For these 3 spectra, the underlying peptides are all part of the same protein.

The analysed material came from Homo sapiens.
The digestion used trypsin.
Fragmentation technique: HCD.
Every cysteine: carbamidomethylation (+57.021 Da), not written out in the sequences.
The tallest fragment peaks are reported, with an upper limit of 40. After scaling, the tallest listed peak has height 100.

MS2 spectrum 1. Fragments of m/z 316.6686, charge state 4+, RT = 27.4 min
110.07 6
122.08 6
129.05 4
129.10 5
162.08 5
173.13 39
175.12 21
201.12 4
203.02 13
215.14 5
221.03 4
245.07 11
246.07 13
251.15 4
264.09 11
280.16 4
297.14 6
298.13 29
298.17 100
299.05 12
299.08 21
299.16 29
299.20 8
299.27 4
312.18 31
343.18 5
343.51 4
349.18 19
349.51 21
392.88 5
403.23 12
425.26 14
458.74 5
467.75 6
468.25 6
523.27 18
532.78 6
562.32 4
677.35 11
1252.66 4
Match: SLEEKDHIHR
Probability: 99%
Labelled peaks:
- immonium H, 110.07
- a2, 173.13
- y1, 175.12
- b2, 201.12
- y2, 312.18
- y9³⁺, 392.88
- y6²⁺, 403.23
- y3, 425.26
- y7-H2O²⁺, 458.74
- y7²⁺, 467.75
- y7²⁺ isotope, 468.25
- y8-H2O²⁺, 523.27
- y4, 562.32
- y5, 677.35

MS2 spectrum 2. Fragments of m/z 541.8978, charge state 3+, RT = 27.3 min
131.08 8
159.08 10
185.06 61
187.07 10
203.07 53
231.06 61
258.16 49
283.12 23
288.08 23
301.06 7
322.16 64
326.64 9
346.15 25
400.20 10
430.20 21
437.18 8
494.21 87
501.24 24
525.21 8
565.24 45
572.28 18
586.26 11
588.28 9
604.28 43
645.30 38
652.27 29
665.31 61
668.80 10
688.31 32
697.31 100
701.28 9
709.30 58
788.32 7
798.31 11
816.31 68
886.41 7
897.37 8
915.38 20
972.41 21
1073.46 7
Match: DDGEGRGEVGSAGDM[Oxidation]R
Probability: 99%
Labelled peaks:
- internal-SA-CO, 131.08
- internal-SA, 159.08
- internal-GE, 187.07
- a2, 203.07
- b2, 231.06
- y2-CH4SO, 258.16
- y5²⁺, 283.12
- b3, 288.08
- y2, 322.16
- y6²⁺, 326.64
- y7-H2O²⁺, 346.15
- internal-GEGR, 400.20
- y4-CH4SO, 430.20
- y3, 437.18
- y4, 494.21
- y5-CH4SO, 501.24
- y5, 565.24
- y12-CH4SO²⁺, 572.28
- y6-CH4SO, 588.28
- y12²⁺, 604.28
- y7-CH4SO, 645.30
- y6, 652.27
- y14-CH4SO²⁺, 665.31
- y13²⁺, 668.80
- y14-H2O²⁺, 688.31
- y14²⁺, 697.31
- y7, 709.30
- a8, 788.32
- b8-H2O, 798.31
- b8, 816.31
- b9-H2O, 897.37
- b9, 915.38
- b10, 972.41

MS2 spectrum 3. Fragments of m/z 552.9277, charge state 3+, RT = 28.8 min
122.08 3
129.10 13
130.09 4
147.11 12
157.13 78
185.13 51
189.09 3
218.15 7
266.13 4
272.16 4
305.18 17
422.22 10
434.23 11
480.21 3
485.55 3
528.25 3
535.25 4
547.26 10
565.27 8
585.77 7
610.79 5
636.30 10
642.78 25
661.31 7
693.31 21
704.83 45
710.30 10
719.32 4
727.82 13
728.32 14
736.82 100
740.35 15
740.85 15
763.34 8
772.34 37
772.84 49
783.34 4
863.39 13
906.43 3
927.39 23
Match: LASTNDKGSM[Oxidation]AMESAK
Probability: 99%
Labelled peaks:
- y1-H2O, 129.10
- y1-NH3, 130.09
- y1, 147.11
- a2, 157.13
- b2, 185.13
- internal-ST, 189.09
- y2, 218.15
- b3, 272.16
- y3, 305.18
- y4, 434.23
- y10²⁺, 528.25
- p-NH3³⁺, 547.26
- y5, 565.27
- y11²⁺, 585.77
- y12-CH4SO²⁺, 610.79
- y6, 636.30
- y12²⁺, 642.78
- y13²⁺, 693.31
- y14-CH4SO²⁺, 704.83
- y14-H2O²⁺, 727.82
- y14-NH3²⁺, 728.32
- y14²⁺, 736.82
- y15-CH4SO²⁺, 740.35
- y15-CH4SO²⁺ isotope, 740.85
- y15-H2O²⁺, 763.34
- y15²⁺, 772.34
- y15²⁺ isotope, 772.84
- y7, 783.34
- y9-CH4SO, 863.39
- y9, 927.39

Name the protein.
Estrogen receptor (ESR1, P03372).

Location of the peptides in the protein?
LASTNDKGSMAMESAK (165-180), DDGEGRGEVGSAGDMR (272-287), SLEEKDHIHR (468-477).

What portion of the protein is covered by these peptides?
42 out of 595 residues (7%).